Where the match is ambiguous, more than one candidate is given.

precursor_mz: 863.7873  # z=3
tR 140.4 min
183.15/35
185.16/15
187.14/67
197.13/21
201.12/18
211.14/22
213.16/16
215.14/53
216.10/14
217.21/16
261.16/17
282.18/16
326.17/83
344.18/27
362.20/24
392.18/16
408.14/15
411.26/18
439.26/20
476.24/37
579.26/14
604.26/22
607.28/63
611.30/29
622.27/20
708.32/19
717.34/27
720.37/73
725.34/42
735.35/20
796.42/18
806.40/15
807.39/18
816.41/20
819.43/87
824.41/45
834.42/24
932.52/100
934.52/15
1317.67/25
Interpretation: TLEYDLVPLDLGDNVIVIMNTNK 0.99
Mods: none | Mass error: -0.3 ppm | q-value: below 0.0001 | Taxon: Streptococcus mutans | Observed mass: 2588.340 Da | Residues whose order the peaks leave open: T1-L2, Y4-D5, P8-L11, G12-V15, N22-K23
Identified fragments: [(183.15, "internal PL-28"), (185.16, "internal LV-28"), (187.14, "a(2)"), (197.13, "b(2)-18"), (211.14, "internal PL"), (213.16, "internal LV"), (215.14, "b(2)"), (216.10, "internal NT"), (261.16, "y(2)"), (326.17, "b(3)-18"), (344.18, "b(3)"), (362.20, "y(3)"), (392.18, "internal YDL"), (408.14, "internal EYD"), (439.26, "internal PLDL"), (476.24, "y(4)"), (604.26, "b(5)-18"), (607.28, "y(5)"), (611.30, "internal PLDLGD"), (622.27, "b(5)"), (717.34, "b(6)-18"), (720.37, "y(6)"), (735.35, "b(6)"), (816.41, "b(7)-18"), (819.43, "y(7)"), (834.42, "b(7)"), (932.52, "y(8)"), (1317.67, "y(12)")]

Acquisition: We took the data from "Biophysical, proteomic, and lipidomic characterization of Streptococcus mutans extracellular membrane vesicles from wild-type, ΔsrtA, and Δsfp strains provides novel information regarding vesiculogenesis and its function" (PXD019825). Species: Streptococcus mutans serotype C. Experimental condition: material: cytoplasmic membrane; medium: Terleckyj defined medium; genotype: srtA deletion. Proteins were cut into peptides with trypsin. The measurements were made on Q Exactive HF.